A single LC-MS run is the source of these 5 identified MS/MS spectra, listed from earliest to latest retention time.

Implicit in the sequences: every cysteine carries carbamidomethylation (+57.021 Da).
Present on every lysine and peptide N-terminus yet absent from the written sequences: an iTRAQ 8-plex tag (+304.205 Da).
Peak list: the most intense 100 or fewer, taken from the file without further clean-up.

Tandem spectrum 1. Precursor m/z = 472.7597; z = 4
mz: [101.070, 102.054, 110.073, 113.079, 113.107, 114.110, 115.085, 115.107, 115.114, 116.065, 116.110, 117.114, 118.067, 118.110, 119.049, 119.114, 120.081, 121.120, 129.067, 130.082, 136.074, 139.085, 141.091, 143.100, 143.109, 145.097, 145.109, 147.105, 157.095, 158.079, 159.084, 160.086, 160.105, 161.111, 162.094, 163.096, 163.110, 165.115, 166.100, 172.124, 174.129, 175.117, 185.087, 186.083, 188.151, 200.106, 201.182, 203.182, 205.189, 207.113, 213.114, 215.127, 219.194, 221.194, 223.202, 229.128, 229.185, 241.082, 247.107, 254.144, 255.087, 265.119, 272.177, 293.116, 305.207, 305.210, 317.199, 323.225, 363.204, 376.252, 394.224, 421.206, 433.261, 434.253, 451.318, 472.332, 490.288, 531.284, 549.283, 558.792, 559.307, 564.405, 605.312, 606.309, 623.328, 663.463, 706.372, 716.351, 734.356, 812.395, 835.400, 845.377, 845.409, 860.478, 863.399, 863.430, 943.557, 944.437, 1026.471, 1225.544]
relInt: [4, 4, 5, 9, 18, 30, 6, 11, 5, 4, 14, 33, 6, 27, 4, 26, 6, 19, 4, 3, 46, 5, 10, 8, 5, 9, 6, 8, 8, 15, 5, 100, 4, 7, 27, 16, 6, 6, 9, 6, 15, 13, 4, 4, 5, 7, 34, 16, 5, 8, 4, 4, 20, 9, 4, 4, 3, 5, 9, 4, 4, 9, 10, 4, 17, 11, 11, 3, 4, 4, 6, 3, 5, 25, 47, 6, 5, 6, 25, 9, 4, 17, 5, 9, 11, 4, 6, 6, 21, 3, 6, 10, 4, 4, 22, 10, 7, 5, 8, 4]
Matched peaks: 451.32 y_1; 136.07 immonium Y; 117.11 tag reporter; 114.11 tag reporter; 118.11 tag reporter; 119.11 tag reporter; 549.28 b_2; 434.25 b_1; 863.40 b_5; 734.36 b_4; 121.12 tag reporter; 113.11 tag reporter; 564.41 y_2; 116.11 tag reporter; 115.11 tag reporter; 305.21 whole tag; 606.31 b_3; 1026.47 b_6; 716.35 b_4-H2O; 115.11 tag reporter; 663.46 y_3; 101.07 immonium Q; 845.41 b_5-H2O; 102.05 immonium E; 1225.54 b_8
Top hit: EDGQEYAQVIK 99%

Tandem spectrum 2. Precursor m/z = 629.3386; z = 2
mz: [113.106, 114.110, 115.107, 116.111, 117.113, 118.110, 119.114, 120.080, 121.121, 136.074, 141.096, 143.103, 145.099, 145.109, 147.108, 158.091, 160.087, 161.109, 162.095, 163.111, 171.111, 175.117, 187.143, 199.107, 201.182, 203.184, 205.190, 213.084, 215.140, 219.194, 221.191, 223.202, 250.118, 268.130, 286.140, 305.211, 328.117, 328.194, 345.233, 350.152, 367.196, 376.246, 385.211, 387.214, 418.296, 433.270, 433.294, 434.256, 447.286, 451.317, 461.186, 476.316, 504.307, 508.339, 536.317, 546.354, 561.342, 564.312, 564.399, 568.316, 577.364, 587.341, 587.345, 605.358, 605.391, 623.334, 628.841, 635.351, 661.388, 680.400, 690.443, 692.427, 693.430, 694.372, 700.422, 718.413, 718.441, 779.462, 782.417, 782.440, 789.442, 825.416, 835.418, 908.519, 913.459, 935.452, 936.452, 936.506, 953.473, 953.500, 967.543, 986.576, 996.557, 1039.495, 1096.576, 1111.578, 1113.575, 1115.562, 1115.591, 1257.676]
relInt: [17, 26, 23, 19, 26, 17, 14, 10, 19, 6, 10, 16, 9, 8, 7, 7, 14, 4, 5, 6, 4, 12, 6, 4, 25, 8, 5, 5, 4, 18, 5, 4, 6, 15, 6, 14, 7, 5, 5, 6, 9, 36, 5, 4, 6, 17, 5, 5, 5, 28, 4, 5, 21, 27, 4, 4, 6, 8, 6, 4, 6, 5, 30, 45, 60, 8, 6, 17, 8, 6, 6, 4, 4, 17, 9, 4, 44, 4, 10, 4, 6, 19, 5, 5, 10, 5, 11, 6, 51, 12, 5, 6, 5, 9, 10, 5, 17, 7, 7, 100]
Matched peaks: 1257.68 precursor; 117.11 tag reporter; 114.11 tag reporter; 115.11 tag reporter; 116.11 tag reporter; 825.42 y_7; 121.12 tag reporter; 113.11 tag reporter; 118.11 tag reporter; 635.35 b_3; 694.37 y_6; 433.27 b_1; 119.11 tag reporter; 305.21 whole tag; 175.12 y_1; 782.42 b_4; 913.46 b_5; 623.33 y_5; 564.31 b_2; 158.09 y_1-NH3; 328.19 y_3-NH3; 536.32 a_2
Top hit: QMAFMLGR 90%

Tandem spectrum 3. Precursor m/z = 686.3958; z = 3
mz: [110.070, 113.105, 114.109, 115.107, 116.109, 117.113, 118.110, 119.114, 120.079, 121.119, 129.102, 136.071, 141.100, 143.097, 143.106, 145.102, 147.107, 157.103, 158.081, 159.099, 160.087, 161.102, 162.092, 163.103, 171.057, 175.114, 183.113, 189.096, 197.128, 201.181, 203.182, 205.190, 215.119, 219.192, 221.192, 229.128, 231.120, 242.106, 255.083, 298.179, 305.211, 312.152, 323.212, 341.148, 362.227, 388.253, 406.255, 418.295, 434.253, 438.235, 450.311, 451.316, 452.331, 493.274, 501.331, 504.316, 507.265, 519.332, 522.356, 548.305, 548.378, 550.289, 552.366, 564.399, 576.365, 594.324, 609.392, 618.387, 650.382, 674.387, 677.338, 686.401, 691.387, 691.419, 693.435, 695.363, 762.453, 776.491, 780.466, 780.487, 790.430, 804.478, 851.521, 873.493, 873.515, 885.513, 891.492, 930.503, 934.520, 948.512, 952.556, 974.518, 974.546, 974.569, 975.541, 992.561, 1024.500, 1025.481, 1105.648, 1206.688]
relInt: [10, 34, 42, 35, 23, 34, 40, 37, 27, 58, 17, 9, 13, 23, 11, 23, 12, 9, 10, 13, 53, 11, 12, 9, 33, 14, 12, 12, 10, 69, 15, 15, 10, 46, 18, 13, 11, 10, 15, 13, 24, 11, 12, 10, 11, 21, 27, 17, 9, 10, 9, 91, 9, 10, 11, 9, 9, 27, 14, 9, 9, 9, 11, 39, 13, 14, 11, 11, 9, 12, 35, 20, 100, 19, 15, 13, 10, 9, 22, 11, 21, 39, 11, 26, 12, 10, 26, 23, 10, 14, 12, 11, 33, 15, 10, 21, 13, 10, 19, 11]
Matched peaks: 691.39 b_4; 451.32 y_1; 121.12 tag reporter; 114.11 tag reporter; 118.11 tag reporter; 564.40 y_2; 804.48 b_5; 119.11 tag reporter; 115.11 tag reporter; 113.11 tag reporter; 117.11 tag reporter; 974.55 b_7-H2O; 406.26 b_1; 873.49 b_6-H2O; 891.49 b_6; 305.21 whole tag; 116.11 tag reporter; 992.56 b_7; 686.40 precursor+++; 1105.65 b_8; 693.44 y_3; 576.37 b_3; 952.56 y_6; 501.33 b_2-H2O; 780.49 y_4; 851.52 y_5; 1206.69 b_9; 975.54 b_7-H2O M+1; 762.45 y_4-H2O; 548.38 a_3
Top hit: TIGDLSTLTASEIK 90%

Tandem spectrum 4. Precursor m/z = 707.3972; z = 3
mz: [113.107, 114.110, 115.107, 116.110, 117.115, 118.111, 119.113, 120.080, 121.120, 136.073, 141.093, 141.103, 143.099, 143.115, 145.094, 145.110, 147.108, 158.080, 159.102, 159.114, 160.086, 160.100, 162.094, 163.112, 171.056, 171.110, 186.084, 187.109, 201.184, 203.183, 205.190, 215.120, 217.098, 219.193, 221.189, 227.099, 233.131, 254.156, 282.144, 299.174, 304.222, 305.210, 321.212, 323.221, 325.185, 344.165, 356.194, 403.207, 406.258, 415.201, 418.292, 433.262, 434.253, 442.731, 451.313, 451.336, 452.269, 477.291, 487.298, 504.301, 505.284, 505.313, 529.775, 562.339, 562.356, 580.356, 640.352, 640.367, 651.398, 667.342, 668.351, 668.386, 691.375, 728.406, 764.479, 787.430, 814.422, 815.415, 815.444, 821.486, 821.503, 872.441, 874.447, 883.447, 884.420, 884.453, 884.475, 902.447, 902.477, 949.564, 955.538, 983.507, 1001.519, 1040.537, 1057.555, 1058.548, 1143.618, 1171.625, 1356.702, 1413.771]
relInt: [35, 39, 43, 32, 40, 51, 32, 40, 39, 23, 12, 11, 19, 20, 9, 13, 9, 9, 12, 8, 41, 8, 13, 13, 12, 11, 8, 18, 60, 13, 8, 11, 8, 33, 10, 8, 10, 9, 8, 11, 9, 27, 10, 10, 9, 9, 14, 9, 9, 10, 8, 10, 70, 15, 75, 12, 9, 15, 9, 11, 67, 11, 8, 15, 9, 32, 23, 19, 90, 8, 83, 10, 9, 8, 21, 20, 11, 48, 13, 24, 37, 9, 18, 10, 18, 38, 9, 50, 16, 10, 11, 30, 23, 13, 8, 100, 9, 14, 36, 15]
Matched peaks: 1058.55 b_7; 651.40 y_3; 668.35 b_3; 451.31 y_1; 434.25 b_1; 505.28 b_2; 118.11 tag reporter; 902.45 b_5; 815.42 b_4; 115.11 tag reporter; 117.12 tag reporter; 121.12 tag reporter; 114.11 tag reporter; 884.45 b_5-H2O; 821.50 y_5; 1356.70 b_10; 113.11 tag reporter; 580.36 y_2; 119.11 tag reporter; 116.11 tag reporter; 983.51 b_6-H2O; 305.21 whole tag; 136.07 immonium Y; 1001.52 b_6; 764.48 y_4; 787.43 a_4; 143.12 int. GL-CO; 640.37 a_3; 477.29 a_2; 356.19 int. GLQG; 1171.63 b_8; 1040.54 b_7-H2O; 171.11 int. GL; 949.56 y_6; 562.36 y_2-H2O; 406.26 a_1
Top hit: EAYFSVGLQGIAEK 99%

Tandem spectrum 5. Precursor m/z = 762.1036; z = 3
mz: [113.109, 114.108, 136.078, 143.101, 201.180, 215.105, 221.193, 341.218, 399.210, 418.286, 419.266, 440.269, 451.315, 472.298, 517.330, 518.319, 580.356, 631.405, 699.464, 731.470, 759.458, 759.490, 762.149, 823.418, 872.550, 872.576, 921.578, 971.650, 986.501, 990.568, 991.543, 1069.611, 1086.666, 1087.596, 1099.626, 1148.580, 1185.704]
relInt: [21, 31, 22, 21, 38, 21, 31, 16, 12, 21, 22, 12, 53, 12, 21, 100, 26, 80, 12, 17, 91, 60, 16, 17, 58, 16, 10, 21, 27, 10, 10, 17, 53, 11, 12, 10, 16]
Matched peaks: 518.32 b_2; 759.46 b_4; 631.41 b_3; 872.55 b_5; 451.32 y_1; 114.11 tag reporter; 986.50 y_5; 580.36 y_2; 113.11 tag reporter; 1069.61 b_7-NH3; 731.47 a_4; 341.22 int. VIQ; 1185.70 b_8
Top hit: NVIQLVDVLYNEEK 99%

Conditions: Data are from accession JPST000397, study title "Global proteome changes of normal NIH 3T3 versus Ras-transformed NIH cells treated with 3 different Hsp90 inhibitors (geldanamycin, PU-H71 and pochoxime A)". Sample origin: Mus musculus. Experimental condition: material: cultured fibroblast cells; time: 24 h treatment; medium: DMEM with 10% fetal bovine serum; mixed in run: normal NIH-3T3 and Ras-transformed NIH-3T3 cells treated with vehicle (DMSO), geldanamycin, PU-H71 or pochoxime A. Peptides were generated by digestion with trypsin. The measurements were made on TripleTOF 5600.